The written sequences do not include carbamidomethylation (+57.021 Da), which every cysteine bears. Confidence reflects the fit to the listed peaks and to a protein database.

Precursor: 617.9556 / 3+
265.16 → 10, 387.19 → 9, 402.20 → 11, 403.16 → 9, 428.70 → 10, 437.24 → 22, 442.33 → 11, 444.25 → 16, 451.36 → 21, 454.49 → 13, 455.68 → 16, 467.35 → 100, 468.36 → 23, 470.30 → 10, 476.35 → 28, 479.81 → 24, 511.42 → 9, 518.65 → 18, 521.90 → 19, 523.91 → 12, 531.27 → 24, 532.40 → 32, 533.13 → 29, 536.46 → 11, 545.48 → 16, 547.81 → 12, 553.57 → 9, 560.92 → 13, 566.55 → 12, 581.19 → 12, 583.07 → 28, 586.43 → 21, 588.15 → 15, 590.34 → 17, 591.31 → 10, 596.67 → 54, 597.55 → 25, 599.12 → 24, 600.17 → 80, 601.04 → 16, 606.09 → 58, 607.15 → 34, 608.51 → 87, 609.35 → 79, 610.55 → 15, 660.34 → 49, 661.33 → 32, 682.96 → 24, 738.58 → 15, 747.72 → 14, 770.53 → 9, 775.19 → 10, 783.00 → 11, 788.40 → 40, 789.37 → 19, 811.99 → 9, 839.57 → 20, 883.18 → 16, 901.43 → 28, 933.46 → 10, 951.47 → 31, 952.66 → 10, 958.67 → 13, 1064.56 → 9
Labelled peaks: [(402.20, "y3"), (531.27, "y4"), (660.34, "y5"), (788.40, "y6"), (951.47, "y7"), (476.35, "y7++"), (901.43, "b7"), (451.36, "b7++"), (1064.56, "b8"), (596.67, "b9++"), (783.00, "b12++"), (839.57, "b13++"), (467.35, "y7-H2O++"), (442.33, "b7-H2O++"), (523.91, "b8-H2O++"), (789.37, "y6 iso1"), (952.66, "y7 iso1")]
Peptide candidates:
* HKDVEYEYQEENLR (99%)
Monoisotopic mass: 1850.8435 Da
Share of listed intensity explained: 32%
Cleavages seen: 7 of 13
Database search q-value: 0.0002
From protein: glutathione transferase (KP509_20G007100, A0A8T2SFS0)
Species: Ceratopteris richardii
Measured neutral mass: 1850.845 Da

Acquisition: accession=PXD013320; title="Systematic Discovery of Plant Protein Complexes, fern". This one is from Ceratopteris richardii. Sample details: run type: fraction series; material: frond extract; extract: native extract, size exclusion chromatography. The protease used was trypsin. MS/MS acquired on Orbitrap Fusion. The fragment scans are low resolution (about ±0.5 m/z).